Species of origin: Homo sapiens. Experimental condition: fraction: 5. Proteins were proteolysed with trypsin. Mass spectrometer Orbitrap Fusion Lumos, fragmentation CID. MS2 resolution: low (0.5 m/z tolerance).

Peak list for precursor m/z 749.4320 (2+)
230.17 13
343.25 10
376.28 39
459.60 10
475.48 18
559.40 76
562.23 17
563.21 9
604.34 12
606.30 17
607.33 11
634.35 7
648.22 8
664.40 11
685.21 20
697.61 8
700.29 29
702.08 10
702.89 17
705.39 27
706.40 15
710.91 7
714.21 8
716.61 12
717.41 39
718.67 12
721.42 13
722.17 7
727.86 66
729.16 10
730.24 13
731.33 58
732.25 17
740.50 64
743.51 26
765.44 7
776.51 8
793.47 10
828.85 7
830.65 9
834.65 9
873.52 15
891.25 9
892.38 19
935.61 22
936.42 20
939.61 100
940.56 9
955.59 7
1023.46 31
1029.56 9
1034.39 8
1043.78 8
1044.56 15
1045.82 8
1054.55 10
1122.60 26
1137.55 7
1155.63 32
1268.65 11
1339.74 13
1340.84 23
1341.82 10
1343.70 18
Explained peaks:
- 939.61: y6
- 559.40: b3
- 740.50: precursor-H2O++
- 376.28: y1
- 1155.63: y8
- 1023.46: b7
- 705.39: y4
- 1122.60: b8
- 475.48: y2
- 706.40: y4 isotope
- 604.34: y3
- 343.25: b1
- 793.47: b5
- 1054.55: y7
- 940.56: y6 isotope
- 1137.55: y8-H2O
- 765.44: a5
Top candidate: (tmt)-LTDSFTEVK(tmt)
Probability: 0.99
Alternatives: none
Mods: a TMT 6/10/11-plex tag on the N-terminus and a TMT 6/10/11-plex tag on K9; Calculated mass: 1496.8492 Da; Mass error: +0.2 ppm; Explained intensity: 41%; Source protein: Terminal nucleotidyltransferase 4B (TENT4B, Q8NDF8); Residues: 222-230; Observed mass: 1496.849 Da